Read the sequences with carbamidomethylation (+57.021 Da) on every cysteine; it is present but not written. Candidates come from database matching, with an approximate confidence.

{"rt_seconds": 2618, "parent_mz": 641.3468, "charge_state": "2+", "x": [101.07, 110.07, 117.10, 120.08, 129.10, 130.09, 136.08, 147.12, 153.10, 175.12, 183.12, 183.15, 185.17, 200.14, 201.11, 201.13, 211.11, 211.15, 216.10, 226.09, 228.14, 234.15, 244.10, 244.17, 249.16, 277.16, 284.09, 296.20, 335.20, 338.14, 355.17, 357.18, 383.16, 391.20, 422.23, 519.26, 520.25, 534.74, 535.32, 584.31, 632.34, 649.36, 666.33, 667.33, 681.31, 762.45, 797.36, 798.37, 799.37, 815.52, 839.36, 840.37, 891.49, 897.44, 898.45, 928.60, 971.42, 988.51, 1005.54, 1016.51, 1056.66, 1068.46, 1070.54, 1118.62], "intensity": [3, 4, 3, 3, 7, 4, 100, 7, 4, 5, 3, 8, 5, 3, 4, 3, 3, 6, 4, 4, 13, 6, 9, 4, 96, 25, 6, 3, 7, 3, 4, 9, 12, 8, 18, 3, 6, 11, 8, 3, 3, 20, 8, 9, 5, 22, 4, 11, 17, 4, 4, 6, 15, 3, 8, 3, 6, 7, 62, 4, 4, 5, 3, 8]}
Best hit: YLNELNLSTSK
Posterior probability: 0.99
Modified residues: none | Molecular formula: C56H92N14O20 | Theoretical neutral mass: 1280.6612 Da | Error: +13.9 ppm | Share of listed intensity explained: 70% | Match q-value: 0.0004 | Observed mass: 1280.679 Da
Annotation: Imm-Y (136.08), a(2)+ (249.16), y(9)+ (1005.54), b(2)+ (277.16), y(7)+ (762.45), y(6)+ (649.36), y(4)+ (422.23), y(8)+ (891.49), internal LN (228.14), internal NE (244.10), internal LNE (357.18), b(3)+ (391.20), y(5)+ (535.32), y(10)+ (1118.62), y(1)-H2O+ (129.10), y(9)-NH3+ (988.51), y(1)+ (147.12), y(3)+ (335.20), y(2)+ (234.15), b(4)+ (520.25), internal NE-CO (216.10), internal NE-H2O (226.09), y(1)-NH3+ (130.09), p-H2O++ (632.34), internal LS-H2O (183.12), internal LN-CO (200.14), internal LS (201.13)

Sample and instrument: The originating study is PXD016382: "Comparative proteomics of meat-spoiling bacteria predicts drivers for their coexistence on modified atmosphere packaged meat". Protease used: trypsin. MS instrument: Q Exactive HF-X | fragmentation: HCD.